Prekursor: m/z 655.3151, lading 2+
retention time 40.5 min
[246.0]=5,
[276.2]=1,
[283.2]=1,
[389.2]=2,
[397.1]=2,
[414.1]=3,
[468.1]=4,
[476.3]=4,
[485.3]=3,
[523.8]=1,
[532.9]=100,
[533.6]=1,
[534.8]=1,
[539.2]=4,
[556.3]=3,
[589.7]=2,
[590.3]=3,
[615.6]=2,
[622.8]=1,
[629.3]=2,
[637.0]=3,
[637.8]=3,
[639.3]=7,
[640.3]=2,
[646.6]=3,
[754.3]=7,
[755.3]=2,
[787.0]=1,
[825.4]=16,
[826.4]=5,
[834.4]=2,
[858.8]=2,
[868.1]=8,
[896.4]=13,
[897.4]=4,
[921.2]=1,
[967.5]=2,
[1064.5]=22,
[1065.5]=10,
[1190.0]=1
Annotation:
ion	m/z
b2	246.0
y2	276.2
y3	389.2
b4-NH3	397.1
b4	414.1
b5-NH3	468.1
y4	476.3
b5	485.3
y10^2	532.9
b6-NH3	539.2
b6	556.3
y11^2	589.7
y5	639.3
y5 M+1	640.3
y6	754.3
y6 M+1	755.3
y7	825.4
y7 M+1	826.4
b8	834.4
y8	896.4
y8 M+1	897.4
y10	1064.5
y10 M+1	1065.5
Match: MNPAAADYSLTR
Confidence: 99%
Could also be: nothing close
PTMs: none; Precursor error: +1.8 ppm; Explained intensity: 86%; Bond coverage: 9 of 11; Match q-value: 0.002; Source protein: Lon protease (lon, A0A4V1L5U8)

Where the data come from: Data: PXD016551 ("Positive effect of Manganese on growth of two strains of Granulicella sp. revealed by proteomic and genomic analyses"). Sample source (organism): Granulicella sp. The study tests how manganese, the trace element that best enhanced growth, changes the cytosolic proteome of two Acidobacteria strains (Granulicella sp. 5B5 and WH15) isolated from decaying wood. Cultures grown in PSYL5 medium with MnCl2 or without trace elements were harvested at day 4 in triplicate, and protein lanes were cut into gel slices for LC-MS/MS. Sample details: strain: 5B5; genome: CP046444; material: cells (cytosolic protein extract); time: day 4 of growth; medium: PSYL5 medium. Protease for the digest: trypsin. Fragment spectra were generated by CID and measured on LTQ Orbitrap Velos. Expect fragment mass errors of up to 0.5 m/z.